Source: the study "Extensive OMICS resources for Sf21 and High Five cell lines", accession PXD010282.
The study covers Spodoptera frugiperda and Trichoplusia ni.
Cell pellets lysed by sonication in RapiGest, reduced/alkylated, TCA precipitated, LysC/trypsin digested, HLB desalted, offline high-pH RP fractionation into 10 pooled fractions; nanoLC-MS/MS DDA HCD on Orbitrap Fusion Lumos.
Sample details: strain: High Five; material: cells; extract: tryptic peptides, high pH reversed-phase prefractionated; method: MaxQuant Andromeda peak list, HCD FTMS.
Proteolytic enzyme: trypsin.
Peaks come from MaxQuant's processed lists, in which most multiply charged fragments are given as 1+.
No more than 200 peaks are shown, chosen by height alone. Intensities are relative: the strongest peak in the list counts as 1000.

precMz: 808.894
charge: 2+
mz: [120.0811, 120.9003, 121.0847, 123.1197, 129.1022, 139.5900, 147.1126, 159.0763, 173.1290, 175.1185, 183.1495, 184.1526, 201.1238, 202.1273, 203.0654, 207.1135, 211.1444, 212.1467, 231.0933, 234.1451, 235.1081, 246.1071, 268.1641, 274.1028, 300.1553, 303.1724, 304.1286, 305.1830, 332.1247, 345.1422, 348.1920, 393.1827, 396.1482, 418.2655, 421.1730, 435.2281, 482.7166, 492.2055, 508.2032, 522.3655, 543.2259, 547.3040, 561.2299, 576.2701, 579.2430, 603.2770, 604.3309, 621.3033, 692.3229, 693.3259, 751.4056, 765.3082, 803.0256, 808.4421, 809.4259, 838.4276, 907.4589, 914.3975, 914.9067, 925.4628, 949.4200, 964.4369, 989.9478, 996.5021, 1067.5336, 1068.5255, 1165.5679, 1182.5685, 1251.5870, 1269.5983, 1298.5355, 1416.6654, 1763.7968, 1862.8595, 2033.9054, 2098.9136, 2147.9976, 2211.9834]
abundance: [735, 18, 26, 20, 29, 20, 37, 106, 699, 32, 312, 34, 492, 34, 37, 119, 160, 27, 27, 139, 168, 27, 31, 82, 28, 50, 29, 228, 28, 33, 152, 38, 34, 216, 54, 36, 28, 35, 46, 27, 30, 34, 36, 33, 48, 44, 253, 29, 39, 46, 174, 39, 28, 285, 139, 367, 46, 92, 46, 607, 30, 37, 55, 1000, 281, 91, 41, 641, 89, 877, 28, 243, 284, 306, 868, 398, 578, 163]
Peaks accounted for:
147.1126,y1
234.1451,y2
305.1830,y3
418.2655,y4
547.3040,y5
604.3309,y6
751.4056,y7
838.4276,y8
925.4628,y9
996.5021,y10
1067.5336,y11
1182.5685,y12
1269.5983,y13
1416.6654,y14
201.1238,b2
348.1920,b3
435.2281,b4
692.3229,b7
129.1022,y1-H2O
907.4589,y9-H2O
1251.5870,y13-H2O
603.2770,b6-H2O
173.1290,a2
159.0763,AS internal
203.0654,SN(+0.98) internal
207.1135,FS-CO internal
235.1081,FS internal
246.1071,ASS internal
274.1028,SN(+0.98)A internal
300.1553,GEI internal
345.1422,SN(+0.98)AA internal
421.1730,FSN(+0.98)A internal
120.0811,immonium F
121.0847,immonium F isotope
202.1273,b2 isotope
Peptide: SLFSN(+0.98)AASSFGEIASK (very high)
PTMs: deamidation on N5
Calculated mass: 1615.7730 Da
Cleavages seen: 14 of 15
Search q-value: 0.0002
From protein: E3 SUMO-protein ligase RanBP2-like (LOC113492734, A0A7E5VD10)
Residues: 2444-2459
Organism: Trichoplusia ni
Order not shown by the fragments: S1-L2